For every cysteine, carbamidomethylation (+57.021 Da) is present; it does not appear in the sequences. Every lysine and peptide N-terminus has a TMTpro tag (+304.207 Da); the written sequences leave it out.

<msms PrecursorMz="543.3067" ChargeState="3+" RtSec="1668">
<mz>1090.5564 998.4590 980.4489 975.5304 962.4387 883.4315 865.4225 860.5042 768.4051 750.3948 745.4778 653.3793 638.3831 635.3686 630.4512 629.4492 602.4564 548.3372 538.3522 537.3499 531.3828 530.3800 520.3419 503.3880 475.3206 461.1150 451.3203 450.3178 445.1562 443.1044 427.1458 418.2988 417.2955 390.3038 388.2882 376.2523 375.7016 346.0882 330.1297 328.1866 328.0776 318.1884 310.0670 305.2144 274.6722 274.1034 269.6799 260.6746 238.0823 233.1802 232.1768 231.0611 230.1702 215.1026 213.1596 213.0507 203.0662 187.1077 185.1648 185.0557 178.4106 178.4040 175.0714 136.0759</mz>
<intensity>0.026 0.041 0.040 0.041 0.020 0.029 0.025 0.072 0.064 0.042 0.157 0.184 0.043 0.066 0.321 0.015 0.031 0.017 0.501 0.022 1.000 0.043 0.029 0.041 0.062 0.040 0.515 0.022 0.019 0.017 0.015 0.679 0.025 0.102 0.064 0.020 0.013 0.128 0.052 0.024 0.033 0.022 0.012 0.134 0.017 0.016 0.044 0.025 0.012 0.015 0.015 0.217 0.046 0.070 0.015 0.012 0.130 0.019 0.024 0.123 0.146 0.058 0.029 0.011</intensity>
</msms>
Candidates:
* IIVDDDDSK, 99%
Modified residues: only the fixed ones | Elemental formula: C58[13C]14H120N12[15N]4O25 | Calculated monoisotopic mass: 1626.8962 Da | Intensity explained: 87% | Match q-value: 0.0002 | Protein: Maspardin (SPG21, Q9NZD8) | Protein positions: 22-30 | Species: Homo sapiens | Measured neutral mass: 1626.898 Da | Order not fixed by the main ion series: none
Assignments: 531.3828: b2+, 418.2988: b1+, 451.3203: y1+, 538.3522: y2+, 630.4512: b3+, 231.0611: internal DD, 653.3793: y3+, 745.4778: b4+, 305.2144: intact tag, 203.0662: internal DS, 346.0882: internal DDD, 185.0557: internal DS-H2O, 390.3038: a1+, 860.5042: b5+, 215.1026: internal VD, 635.3686: y3-H2O+, 768.4051: y4+, 330.1297: internal VDD, 269.6799: y2++, 750.3948: y4-H2O+, 975.5304: b6+, 998.4590: y6+, 503.3880: a2+, 461.1150: internal DDDD, 980.4489: y6-H2O+, 602.4564: a3+, 883.4315: y5+, 175.0714: internal DS-CO, 520.3419: y2-H2O+, 1090.5564: b7+, 260.6746: y2-H2O++, 865.4225: y5-H2O+, 328.1866: internal IVD, 185.1648: internal IV-CO, 318.1884: y3-H2O++, 187.1077: internal VD-CO, 445.1562: internal VDDD, 213.1596: internal IV, 375.7016: y4-H2O++

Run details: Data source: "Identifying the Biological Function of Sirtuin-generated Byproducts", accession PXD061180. The sample derives from Homo sapiens. Recorded for this sample: strain: HCT116; material: cell lysate; extract: soluble fraction after 48-58 °C heat gradient; multiplexed treatments: water control, O-acetyl-ADP-ribose, ADP-ribose, nicotinamide, NAD, AMP (1 mM each). The proteins underwent trypsin digestion. Acquired on Orbitrap Fusion Lumos with HCD.